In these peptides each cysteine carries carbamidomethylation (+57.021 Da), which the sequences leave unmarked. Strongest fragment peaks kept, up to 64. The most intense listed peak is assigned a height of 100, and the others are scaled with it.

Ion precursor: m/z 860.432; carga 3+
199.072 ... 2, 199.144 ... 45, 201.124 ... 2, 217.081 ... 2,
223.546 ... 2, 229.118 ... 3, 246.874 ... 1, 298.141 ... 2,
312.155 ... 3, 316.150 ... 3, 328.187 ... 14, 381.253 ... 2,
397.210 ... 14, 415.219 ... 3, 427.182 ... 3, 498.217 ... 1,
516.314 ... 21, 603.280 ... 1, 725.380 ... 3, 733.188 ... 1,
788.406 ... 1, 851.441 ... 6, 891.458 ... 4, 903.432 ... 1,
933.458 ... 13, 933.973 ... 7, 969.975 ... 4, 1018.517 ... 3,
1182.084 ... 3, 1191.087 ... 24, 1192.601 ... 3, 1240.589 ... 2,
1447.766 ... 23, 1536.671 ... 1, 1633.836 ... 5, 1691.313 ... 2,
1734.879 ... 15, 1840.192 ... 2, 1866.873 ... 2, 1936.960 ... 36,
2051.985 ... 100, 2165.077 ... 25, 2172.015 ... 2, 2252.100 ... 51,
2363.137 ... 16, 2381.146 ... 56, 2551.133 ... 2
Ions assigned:
  516.314 y4
  891.458 y7 +PYD
  1447.766 y11
  1633.836 y13 +AD
  1734.879 y14 +T
  933.458 y15 2+ +M
  1936.960 y16 +A
  2051.985 y17 +D
  2165.077 y18 +I
  2252.100 y19 +S
  2381.146 y20 +E
  1191.087 y20 2+
  199.144 b2 +VV
  328.187 b3 +E
  415.219 b4 +S
  2363.137 y20-H2O
  397.210 b4-H2O
  199.072 internal ES-H2O
  201.124 internal SI
  217.081 internal ES
  229.118 internal VE
  298.141 internal VES-H2O
  316.150 internal VES
Proposed peptide: VVESIDAMTADWTRLPYDVIER
Certainty: 0.99
Cleavages seen: 11 of 21
Protein: GMP synthase [glutamine-hydrolyzing] (guaA, A0A060HM86)
Residues: 485-506
Protein's organism: Nitrososphaera viennensis

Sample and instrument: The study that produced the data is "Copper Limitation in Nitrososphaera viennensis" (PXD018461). The sample originates from Nitrososphaera viennensis EN76. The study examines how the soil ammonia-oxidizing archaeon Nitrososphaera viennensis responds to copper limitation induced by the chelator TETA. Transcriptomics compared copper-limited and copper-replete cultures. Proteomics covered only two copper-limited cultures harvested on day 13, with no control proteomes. The digest was prepared with trypsin. The mass spectrometer was Q Exactive Plus. The software merged each recognised isotope cluster into one peak at charge 1.